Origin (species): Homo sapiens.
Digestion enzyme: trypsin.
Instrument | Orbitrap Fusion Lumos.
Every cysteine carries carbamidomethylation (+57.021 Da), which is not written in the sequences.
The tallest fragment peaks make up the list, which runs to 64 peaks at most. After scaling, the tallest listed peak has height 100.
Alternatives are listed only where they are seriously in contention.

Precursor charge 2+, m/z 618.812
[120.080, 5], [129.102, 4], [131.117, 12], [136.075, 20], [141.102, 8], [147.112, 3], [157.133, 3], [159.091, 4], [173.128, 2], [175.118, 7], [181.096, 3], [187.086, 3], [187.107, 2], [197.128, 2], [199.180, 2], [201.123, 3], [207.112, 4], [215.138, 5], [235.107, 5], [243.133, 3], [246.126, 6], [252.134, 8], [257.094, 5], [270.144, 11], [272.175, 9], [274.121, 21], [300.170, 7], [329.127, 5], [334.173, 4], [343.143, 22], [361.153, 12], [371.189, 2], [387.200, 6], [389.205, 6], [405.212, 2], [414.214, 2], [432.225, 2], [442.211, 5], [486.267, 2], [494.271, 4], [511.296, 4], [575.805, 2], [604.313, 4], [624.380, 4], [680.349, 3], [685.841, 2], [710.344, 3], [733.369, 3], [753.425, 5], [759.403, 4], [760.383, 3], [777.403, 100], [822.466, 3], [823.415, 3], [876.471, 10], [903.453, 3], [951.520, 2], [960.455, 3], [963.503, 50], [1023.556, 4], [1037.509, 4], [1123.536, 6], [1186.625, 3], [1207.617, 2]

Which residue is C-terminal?
R (arginine).

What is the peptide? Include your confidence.
LCSVPWTAFR, confident, 99%

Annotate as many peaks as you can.
y6 at 777.403, y8 at 963.503, b3-H2O at 343.143, b2 at 274.121, b3 at 361.153, y7 at 876.471, y1 at 175.118, y6²⁺ at 389.205, a2 at 246.126, y9 at 1123.536, b4-H2O at 442.211, immonium F at 120.080, immonium W at 159.091, y4 at 494.271, y5 at 680.349, y6-NH3 at 760.383, internal SV at 187.107, internal VP at 197.128

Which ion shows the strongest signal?
Ion y6 is the peak at m/z 777.403: the last 6 residues (PWTAFR), charge 1+.